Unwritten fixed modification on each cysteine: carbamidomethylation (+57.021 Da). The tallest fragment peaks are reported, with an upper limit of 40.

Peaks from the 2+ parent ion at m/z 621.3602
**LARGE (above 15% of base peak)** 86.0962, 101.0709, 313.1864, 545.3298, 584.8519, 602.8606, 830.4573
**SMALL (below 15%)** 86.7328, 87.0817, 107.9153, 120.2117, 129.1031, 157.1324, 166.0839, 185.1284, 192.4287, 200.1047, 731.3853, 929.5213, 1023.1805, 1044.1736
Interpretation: LAQVVADPSLTK (confidence 90%)
PTMs: none | Molecular formula: C55H96N14O18 | Bonds covered: 5 of 11 | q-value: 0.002 | Observed mass: 1240.706 Da
Identified fragments: y5 at 545.3298 | Imm-Q at 101.0709 | Imm-L/I at 86.0962 | b3 at 313.1864 | y8 at 830.4573 | y9 at 929.5213 | y7 at 731.3853 | a2 at 157.1324 | b2 at 185.1284 | y1-H2O at 129.1031

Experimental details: Sample details: organism: Arabidopsis thaliana; strain: Columbia; material: native 2D gel piece of submerged culture medium; genotype: wild type; medium: B5 liquid medium with 1% sucrose; extract: in-gel Lys-C/trypsin digest; in-gel activity: negative control spot. Cleavage enzyme: trypsin. Fragmentation was carried out by HCD, with Q Exactive as the instrument.